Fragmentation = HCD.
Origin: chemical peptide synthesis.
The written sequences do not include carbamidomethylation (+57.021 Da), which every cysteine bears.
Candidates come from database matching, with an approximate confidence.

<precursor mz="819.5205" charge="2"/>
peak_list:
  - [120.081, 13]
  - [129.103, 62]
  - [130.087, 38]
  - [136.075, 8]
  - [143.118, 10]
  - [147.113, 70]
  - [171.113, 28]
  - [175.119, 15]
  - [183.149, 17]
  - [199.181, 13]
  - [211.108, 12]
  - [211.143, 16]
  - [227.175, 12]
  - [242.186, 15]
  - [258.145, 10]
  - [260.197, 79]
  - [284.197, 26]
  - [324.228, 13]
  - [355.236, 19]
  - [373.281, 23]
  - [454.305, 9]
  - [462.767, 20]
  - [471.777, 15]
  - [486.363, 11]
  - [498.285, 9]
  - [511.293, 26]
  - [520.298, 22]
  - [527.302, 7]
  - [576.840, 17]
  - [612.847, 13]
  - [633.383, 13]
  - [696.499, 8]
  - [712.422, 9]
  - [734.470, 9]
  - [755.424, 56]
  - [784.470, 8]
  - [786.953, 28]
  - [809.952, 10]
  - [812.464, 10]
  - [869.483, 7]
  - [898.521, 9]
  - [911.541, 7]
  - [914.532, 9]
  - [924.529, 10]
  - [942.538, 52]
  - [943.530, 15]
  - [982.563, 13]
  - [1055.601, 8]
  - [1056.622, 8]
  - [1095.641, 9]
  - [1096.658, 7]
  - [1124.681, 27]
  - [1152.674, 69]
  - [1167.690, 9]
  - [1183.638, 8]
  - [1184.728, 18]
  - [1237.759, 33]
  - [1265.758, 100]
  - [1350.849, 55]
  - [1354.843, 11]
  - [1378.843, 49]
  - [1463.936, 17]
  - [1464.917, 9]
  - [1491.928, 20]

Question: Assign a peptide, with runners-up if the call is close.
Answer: VALAVSSRGTPILILK - confident

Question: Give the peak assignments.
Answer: 129.10 -> y(1)-H2O+; 130.09 -> y(1)-NH3+; 143.12 -> a(2)+; 147.11 -> y(1)+; 171.11 -> b(2)+; 183.15 -> internal-PI-CO; 199.18 -> internal-IL-CO; 211.14 -> internal-PI; 227.18 -> internal-IL; 242.19 -> y(2)-H2O+; 258.15 -> internal-AVS; 260.20 -> y(2)+; 284.20 -> b(3)+; 324.23 -> internal-PIL; 355.24 -> b(4)+; 373.28 -> y(3)+; 454.31 -> b(5)+; 462.77 -> b(10)-H2O++; 471.78 -> b(10)++; 486.36 -> y(4)+; 511.29 -> b(11)-H2O++; 520.30 -> b(11)++; 576.84 -> b(12)++; 633.38 -> b(13)++; 696.50 -> y(6)+; 734.47 -> y(14)++; 784.47 -> b(8)+; 924.53 -> b(10)-H2O+; 942.54 -> b(10)+; 1124.68 -> a(12)+; 1152.67 -> b(12)+; 1184.73 -> y(11)+; 1237.76 -> a(13)+; 1265.76 -> b(13)+; 1350.85 -> a(14)+; 1354.84 -> y(13)+; 1378.84 -> b(14)+; 1463.94 -> a(15)+; 1491.93 -> b(15)+

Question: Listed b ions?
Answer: b2, b3, b4, b5, b8, b10, b11, b12, b13, b14 and b15.